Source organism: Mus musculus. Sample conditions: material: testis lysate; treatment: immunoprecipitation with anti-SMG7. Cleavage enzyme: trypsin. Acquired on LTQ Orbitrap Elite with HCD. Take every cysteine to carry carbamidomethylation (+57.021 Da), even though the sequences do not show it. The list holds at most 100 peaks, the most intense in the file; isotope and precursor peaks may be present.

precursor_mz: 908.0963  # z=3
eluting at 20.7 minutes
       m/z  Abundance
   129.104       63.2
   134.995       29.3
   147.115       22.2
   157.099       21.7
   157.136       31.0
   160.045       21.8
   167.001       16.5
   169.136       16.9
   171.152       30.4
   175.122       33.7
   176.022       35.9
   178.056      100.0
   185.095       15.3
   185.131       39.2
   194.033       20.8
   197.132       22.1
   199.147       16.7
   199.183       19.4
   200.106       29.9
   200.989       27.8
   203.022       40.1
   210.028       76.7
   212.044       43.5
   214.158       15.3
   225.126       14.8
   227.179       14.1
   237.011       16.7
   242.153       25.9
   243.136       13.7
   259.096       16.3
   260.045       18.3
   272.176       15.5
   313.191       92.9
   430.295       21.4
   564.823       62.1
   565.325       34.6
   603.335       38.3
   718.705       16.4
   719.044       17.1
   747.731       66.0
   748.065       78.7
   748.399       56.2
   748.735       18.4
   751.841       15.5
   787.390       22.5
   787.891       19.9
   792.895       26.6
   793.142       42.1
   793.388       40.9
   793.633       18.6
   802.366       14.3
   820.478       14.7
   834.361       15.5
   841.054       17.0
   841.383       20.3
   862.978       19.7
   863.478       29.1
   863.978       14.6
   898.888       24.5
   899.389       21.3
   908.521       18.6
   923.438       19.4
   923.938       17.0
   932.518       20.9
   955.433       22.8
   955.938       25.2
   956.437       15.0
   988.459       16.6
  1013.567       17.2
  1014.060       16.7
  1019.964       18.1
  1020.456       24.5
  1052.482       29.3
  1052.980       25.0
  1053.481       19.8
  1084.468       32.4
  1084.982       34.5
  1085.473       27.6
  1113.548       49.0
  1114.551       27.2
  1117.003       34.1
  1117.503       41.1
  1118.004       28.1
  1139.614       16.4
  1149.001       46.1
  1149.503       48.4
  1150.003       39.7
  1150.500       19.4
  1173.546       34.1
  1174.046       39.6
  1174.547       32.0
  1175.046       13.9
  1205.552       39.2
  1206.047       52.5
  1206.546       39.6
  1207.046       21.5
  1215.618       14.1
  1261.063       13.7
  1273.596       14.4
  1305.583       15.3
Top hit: IAQLEEELEEEQGNM[Oxidation]EAMSDRVR (confidence 0.45); or IAQLEEELEEEQGNMEAM[Oxidation]SDRVR (confidence 0.45)
Positional isomers that this scan does not fully resolve.
From protein: Myosin-11 (Myh11, O08638)
Location: 1738-1760
Protein's organism: Mus musculus
Fragment annotation (first sequence):
- y1, 175.122
- y3, 430.295
- y14(2+), 834.361
- y15(2+), 898.888
- y16(2+), 955.433
- y17(2+), 1019.964
- y18(2+), 1084.468
- y19(2+), 1149.001
- y20(2+), 1205.552
- b2, 185.131
- b3, 313.191
- y16-CH4SO(2+), 923.438
- y18-CH4SO(2+), 1052.482
- y19-CH4SO(2+), 1117.003
- y20-CH4SO(2+), 1173.546
- y21-NH3(2+), 1261.063
- a2, 157.136
- y15(2+)+i, 899.389
- y16-CH4SO(2+)+i, 923.938
- y16(2+)+i, 955.938
- y16(2+)+2i, 956.437
- y18-CH4SO(2+)+i, 1052.980
- y18-CH4SO(2+)+2i, 1053.481
- y19-CH4SO(2+)+i, 1117.503
- y19-CH4SO(2+)+2i, 1118.004
- y19(2+)+i, 1149.503
- y19(2+)+2i, 1150.003
- y19(2+)+3i, 1150.500
- y20-CH4SO(2+)+i, 1174.046
- y20-CH4SO(2+)+2i, 1174.547
- y20-CH4SO(2+)+3i, 1175.046
- y20(2+)+i, 1206.047
- y20(2+)+2i, 1206.546
- y20(2+)+3i, 1207.046